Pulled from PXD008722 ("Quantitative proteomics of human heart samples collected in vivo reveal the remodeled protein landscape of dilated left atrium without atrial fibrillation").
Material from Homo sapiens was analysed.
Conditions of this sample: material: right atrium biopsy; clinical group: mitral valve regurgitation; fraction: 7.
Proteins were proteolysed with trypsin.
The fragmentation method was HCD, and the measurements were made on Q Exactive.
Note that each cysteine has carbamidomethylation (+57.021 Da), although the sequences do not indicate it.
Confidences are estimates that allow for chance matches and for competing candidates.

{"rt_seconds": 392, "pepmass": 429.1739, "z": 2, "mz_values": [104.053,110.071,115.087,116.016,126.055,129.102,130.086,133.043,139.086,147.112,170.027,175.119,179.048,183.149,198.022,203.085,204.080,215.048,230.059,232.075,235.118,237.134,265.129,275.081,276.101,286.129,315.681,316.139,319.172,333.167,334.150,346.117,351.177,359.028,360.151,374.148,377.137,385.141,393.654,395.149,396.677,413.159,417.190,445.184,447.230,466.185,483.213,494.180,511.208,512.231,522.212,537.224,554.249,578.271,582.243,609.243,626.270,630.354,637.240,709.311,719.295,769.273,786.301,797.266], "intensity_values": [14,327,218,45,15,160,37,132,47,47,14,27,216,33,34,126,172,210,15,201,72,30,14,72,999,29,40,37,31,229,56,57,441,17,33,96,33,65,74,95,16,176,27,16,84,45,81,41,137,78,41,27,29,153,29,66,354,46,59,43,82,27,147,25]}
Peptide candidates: {"ACNVHPC": 0.99}
Calculated monoisotopic mass: 856.3320 Da | Precursor mass error: +1.5 ppm | Protein match: Spondin-1 (SPON1, Q9HCB6) | Position in protein: 801-807
Ion assignments:
immonium H: 110.071
immonium C(cam): 133.043
y1+: 179.048
a2+: 204.080
b2+: 232.075
HP internal: 235.118
VH internal: 237.134
CN internal: 275.081
y2+: 276.101
b3+: 346.117
NVH internal: 351.177
CNV internal: 374.148
y6-NH3++: 385.141
y6++: 393.654
y3-H2O+: 395.149
y3+: 413.159
a4+: 417.190
b4+: 445.184
CNVH internal: 511.208
y4+: 512.231
a5+: 554.249
b5+: 582.243
y5-NH3+: 609.243
y5+: 626.270
y6-NH3+: 769.273
y6+: 786.301